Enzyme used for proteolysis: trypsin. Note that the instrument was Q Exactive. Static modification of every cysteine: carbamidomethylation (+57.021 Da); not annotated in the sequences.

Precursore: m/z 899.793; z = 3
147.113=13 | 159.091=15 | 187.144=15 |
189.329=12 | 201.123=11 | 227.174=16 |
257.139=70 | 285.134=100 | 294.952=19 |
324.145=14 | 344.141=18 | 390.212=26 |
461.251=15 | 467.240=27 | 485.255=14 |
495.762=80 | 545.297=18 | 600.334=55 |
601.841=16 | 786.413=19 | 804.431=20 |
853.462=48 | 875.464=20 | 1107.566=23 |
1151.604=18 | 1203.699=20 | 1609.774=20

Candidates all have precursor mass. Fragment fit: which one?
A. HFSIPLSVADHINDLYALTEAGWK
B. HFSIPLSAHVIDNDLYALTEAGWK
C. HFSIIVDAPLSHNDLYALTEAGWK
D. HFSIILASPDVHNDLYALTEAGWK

B = HFSIPLSAHVIDNDLYALTEAGWK.

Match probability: 99%
Peak assignments: y1 = 147.113 | imm W = 159.091 | int. SI = 201.123 | a2 = 257.139 | b2 = 285.134 | y3 = 390.212 | y4 = 461.251 | b4-H2O = 467.240 | b4 = 485.255 | b9++ = 495.762 | b10++ = 545.297 | b11++ = 601.841 | y7-H2O = 786.413 | y7 = 804.431 | b8 = 853.462 | y8 = 875.464 | y10 = 1151.604